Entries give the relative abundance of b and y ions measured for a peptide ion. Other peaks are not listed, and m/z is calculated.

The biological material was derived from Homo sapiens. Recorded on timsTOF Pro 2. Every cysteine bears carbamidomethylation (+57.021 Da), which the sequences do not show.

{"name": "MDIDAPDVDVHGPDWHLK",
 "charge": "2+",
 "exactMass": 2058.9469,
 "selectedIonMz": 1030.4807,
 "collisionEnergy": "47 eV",
 "x": [475.186, 546.223, 583.335, 643.276, 698.362, 758.303, 795.415, 852.436, 857.371, 972.398, 989.495, 1071.466, 1088.564, 1203.591, 1265.547, 1302.659, 1477.626],
 "rel": [999, 675, 668, 687, 528, 477, 573, 910, 611, 585, 458, 516, 516, 433, 305, 172, 414],
 "label": ["b4", "b5", "y4", "b6", "y5", "b7", "y6", "y7", "b8", "b9", "y8", "b10", "y9", "y10", "b12", "y11", "b14"]}

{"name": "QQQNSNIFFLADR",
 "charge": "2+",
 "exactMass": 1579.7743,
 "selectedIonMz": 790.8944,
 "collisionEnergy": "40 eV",
 "x": [257.124, 361.183, 474.267, 499.226, 621.336, 768.404, 881.488, 995.531, 1082.563, 1196.606, 1324.664, 1452.723],
 "rel": [426, 852, 999, 734, 685, 664, 782, 454, 398, 196, 154, 342],
 "label": ["b2", "y3", "y4", "b4", "y5", "y6", "y7", "y8", "y9", "y10", "y11", "y12"]}

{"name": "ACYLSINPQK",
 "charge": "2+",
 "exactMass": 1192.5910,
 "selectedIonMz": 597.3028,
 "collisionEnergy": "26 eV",
 "x": [372.224, 395.138, 486.267, 508.222, 599.351, 686.383, 708.339, 799.467, 822.381, 919.434, 962.531],
 "rel": [543, 304, 456, 360, 376, 999, 348, 420, 468, 412, 471],
 "label": ["y3", "b3", "y4", "b4", "y5", "y6", "b6", "y7", "b7", "b8", "y8"]}

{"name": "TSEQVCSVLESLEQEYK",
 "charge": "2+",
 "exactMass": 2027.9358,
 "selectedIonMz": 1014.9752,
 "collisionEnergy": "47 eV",
 "x": [310.176, 439.219, 446.188, 545.257, 567.277, 696.320, 705.287, 792.319, 809.404, 891.388, 896.436, 1025.479, 1133.514, 1138.563, 1237.631, 1324.663, 1333.630, 1484.694],
 "rel": [427, 502, 622, 823, 811, 478, 754, 578, 314, 572, 861, 534, 283, 999, 704, 327, 339, 176],
 "label": ["y2", "y3", "b4", "b5", "y4", "y5", "b6", "b7", "y6", "b8", "y7", "y8", "b10", "y9", "y10", "y11", "b12", "y12"]}

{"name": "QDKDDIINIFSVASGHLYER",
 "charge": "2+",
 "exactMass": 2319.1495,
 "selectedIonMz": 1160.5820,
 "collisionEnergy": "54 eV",
 "x": [715.326, 1031.527, 1118.559, 1265.627, 1492.754],
 "rel": [870, 685, 580, 999, 403],
 "label": ["b6", "y9", "y10", "y11", "y13"]}

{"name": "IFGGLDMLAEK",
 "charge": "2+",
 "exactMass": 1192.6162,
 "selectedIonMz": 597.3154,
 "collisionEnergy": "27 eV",
 "x": [261.160, 347.193, 375.203, 460.277, 488.287, 591.317, 706.344, 734.354, 819.428, 847.438, 876.450, 918.475, 933.471, 1047.518, 1080.539],
 "rel": [137, 218, 196, 230, 196, 200, 141, 155, 180, 285, 86, 161, 999, 138, 131],
 "label": ["b2", "y3", "b4", "y4", "b5", "y5", "y6", "b7", "y7", "b8", "y8", "b9", "y9", "b10", "y10"]}

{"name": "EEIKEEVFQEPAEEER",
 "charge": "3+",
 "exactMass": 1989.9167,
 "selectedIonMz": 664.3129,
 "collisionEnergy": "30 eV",
 "x": [304.162, 365.672, 433.204, 562.247, 629.314, 631.301, 633.284, 679.827, 730.337, 857.425, 859.379, 987.438, 1132.552],
 "rel": [620, 999, 514, 408, 733, 639, 999, 834, 733, 420, 337, 443, 355],
 "label": ["y2", "y6++", "y3", "y4", "b5", "b10++", "y5", "b11++", "y6", "b7", "y7", "y8", "b9"]}

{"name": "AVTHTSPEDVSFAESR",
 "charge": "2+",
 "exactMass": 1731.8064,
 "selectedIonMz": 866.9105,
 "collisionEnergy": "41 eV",
 "x": [262.151, 272.160, 409.219, 462.231, 510.267, 597.299, 609.299, 694.352, 696.331, 795.400, 823.394, 910.427, 938.421, 1039.469, 1124.522, 1136.522, 1223.554, 1324.602, 1342.627, 1461.661],
 "rel": [644, 690, 795, 320, 532, 999, 417, 312, 309, 343, 490, 139, 247, 120, 363, 764, 266, 247, 189, 177],
 "label": ["y2", "b3", "b4", "y4", "b5", "b6", "y5", "b7", "y6", "y7", "b8", "y8", "b9", "y9", "b11", "y10", "y11", "y12", "b13", "y13"]}

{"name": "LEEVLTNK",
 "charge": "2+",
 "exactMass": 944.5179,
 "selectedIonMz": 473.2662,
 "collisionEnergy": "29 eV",
 "x": [243.134, 261.156, 362.203, 372.177, 475.287, 574.356, 584.329, 685.377, 703.398, 832.441],
 "rel": [233, 287, 289, 343, 999, 212, 541, 244, 672, 348],
 "label": ["b2", "y2", "y3", "b3", "y4", "y5", "b5", "b6", "y6", "y7"]}

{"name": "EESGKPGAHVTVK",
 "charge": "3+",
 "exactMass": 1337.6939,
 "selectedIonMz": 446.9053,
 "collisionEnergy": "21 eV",
 "x": [259.092, 292.182, 347.229, 356.211, 404.737, 446.297, 447.209, 468.785, 497.296, 531.241, 540.812, 547.267, 583.356, 596.801, 605.333, 654.393, 711.415, 808.468, 893.411],
 "rel": [136, 187, 157, 221, 458, 70, 216, 24, 345, 183, 999, 217, 156, 164, 359, 195, 197, 660, 69],
 "label": ["b2", "y5++", "y3", "y7++", "y8++", "y4", "b9++", "y9++", "y10++", "b5", "y11++", "b11++", "y5", "b12++", "y12++", "y6", "y7", "y8", "b9"]}

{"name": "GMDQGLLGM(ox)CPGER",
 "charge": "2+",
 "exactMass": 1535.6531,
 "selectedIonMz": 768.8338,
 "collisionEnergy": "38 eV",
 "x": [432.155, 458.236, 489.176, 602.260, 618.266, 715.344, 765.302, 772.366, 822.323, 919.401, 935.407, 1048.491, 1105.513, 1176.485, 1348.598],
 "rel": [566, 503, 738, 312, 999, 700, 547, 439, 916, 668, 318, 503, 76, 630, 261],
 "label": ["b4", "y4", "b5", "b6", "y5", "b7", "y6", "b8", "y7", "b9", "y8", "y9", "y10", "b11", "y12"]}

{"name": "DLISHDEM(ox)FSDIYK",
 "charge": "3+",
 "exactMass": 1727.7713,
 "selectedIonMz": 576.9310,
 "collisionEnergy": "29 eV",
 "x": [538.287, 582.250, 625.319, 650.779, 694.295, 750.837, 772.388, 810.363, 919.423],
 "rel": [617, 331, 516, 782, 541, 872, 999, 407, 630],
 "label": ["y4", "y9++", "y5", "y10++", "y11++", "y12++", "y6", "b7", "y7"]}